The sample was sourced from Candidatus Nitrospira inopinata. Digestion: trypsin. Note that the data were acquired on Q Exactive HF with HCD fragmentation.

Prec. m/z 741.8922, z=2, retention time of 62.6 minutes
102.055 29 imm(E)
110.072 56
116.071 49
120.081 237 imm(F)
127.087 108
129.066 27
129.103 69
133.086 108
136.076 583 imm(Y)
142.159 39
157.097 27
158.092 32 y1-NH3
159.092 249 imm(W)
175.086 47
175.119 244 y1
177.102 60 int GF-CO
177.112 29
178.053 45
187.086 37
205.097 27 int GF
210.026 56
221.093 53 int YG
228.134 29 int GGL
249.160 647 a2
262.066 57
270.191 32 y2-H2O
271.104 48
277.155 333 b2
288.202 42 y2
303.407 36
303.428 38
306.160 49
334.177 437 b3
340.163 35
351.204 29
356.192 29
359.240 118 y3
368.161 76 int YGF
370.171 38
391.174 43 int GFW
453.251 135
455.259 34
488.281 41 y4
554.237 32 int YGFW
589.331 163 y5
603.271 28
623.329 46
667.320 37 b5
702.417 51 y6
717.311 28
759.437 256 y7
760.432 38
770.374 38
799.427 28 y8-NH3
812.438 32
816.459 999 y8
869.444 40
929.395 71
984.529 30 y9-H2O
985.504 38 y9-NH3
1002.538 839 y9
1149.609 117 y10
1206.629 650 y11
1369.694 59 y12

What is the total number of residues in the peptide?
13 residues in total.

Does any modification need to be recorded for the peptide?
None to report.

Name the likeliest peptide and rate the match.
LYGFWGGLTEALR (0.99)

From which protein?
Tetracenomycin polyketide synthesis 8-O-methyl transferase TcmO (tcmO, A0A0S4KWI4), residues 106 to 118.

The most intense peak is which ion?
The signal at m/z 816.459 is annotated y8: the last 8 residues (GGLTEALR), charge 1+.

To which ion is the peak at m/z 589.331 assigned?
The annotation at m/z 589.331 is y5, which stands for the last 5 residues (TEALR), charge 1+.

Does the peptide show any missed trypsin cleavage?
No site was missed.